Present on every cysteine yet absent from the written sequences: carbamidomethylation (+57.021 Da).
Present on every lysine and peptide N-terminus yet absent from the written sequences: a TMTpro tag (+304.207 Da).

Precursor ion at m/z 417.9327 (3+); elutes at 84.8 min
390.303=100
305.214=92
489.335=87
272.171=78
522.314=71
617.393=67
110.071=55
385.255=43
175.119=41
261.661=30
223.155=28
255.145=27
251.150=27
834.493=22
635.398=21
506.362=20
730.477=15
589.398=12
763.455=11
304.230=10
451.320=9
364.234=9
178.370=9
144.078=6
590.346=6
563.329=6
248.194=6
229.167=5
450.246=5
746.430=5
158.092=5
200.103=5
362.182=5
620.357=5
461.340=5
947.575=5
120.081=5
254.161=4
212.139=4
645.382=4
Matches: {"LAQIHIPR": "almost certain"}
Formula: C51[13C]7H99N15[15N]2O13 | Monoisotopic mass: 1250.7784 Da | Mass error: -1.7 ppm | Bond coverage: 7 of 7 | Neutral mass: 1250.776 Da | Residues the ladder does not order: none
Matched peaks: [(175.119, "y1"), (272.171, "y2"), (385.255, "y3"), (522.314, "y4"), (261.661, "y4(2+)"), (635.398, "y5"), (763.455, "y6"), (834.493, "y7"), (489.335, "b2"), (617.393, "b3"), (730.477, "b4"), (158.092, "y1-NH3"), (254.161, "y2-H2O"), (255.145, "y2-NH3"), (746.430, "y6-NH3"), (390.303, "a1"), (461.340, "a2"), (589.398, "a3"), (200.103, "int AQ"), (223.155, "int IH-CO"), (251.150, "int IH"), (364.234, "int IHI"), (450.246, "int AQIH"), (110.071, "immonium H"), (305.214, "whole tag")]

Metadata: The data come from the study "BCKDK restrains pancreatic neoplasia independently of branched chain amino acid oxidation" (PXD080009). The sample was obtained from Mus musculus. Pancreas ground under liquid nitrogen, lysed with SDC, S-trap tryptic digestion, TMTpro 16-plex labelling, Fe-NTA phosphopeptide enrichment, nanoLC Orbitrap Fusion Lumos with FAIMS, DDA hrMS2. The sample: material: pancreas tissue; extract: phosphopeptide enrichment (Fe-NTA). Peptides were produced with trypsin as the protease. The measurements used Orbitrap Fusion Lumos as the mass spectrometer and HCD for fragmentation.